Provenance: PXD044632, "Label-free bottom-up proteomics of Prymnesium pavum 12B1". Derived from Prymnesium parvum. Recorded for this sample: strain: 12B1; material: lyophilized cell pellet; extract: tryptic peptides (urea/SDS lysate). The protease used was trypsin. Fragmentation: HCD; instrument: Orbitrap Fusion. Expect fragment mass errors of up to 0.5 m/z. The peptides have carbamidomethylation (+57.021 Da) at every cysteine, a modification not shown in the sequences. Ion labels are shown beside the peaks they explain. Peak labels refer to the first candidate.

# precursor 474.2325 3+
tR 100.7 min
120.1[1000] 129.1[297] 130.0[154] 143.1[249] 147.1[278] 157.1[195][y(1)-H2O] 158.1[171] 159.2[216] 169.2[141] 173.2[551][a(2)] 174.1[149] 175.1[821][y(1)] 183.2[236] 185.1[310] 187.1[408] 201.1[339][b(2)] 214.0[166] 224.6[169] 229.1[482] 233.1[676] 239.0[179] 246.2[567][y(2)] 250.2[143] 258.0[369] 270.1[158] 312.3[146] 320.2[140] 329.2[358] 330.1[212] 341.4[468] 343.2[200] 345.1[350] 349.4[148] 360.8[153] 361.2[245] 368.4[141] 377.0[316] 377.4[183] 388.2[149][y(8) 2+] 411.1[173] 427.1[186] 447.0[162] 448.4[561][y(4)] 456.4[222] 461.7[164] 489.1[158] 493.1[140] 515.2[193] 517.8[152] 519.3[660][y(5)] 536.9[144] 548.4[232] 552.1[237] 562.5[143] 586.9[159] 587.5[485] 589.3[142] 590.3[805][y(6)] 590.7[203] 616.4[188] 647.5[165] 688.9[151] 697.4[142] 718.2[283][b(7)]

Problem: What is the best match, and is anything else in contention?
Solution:
1. TVEAMDALAAAMAR | 99%

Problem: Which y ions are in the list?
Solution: y1, y2, y4, y5, y6 and y8.

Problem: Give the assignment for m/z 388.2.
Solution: At m/z 388.2 the ion is y(8) 2+, which denotes the last 8 residues (ALAAAMAR), charge 2+.

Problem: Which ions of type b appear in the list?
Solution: b2 and b7.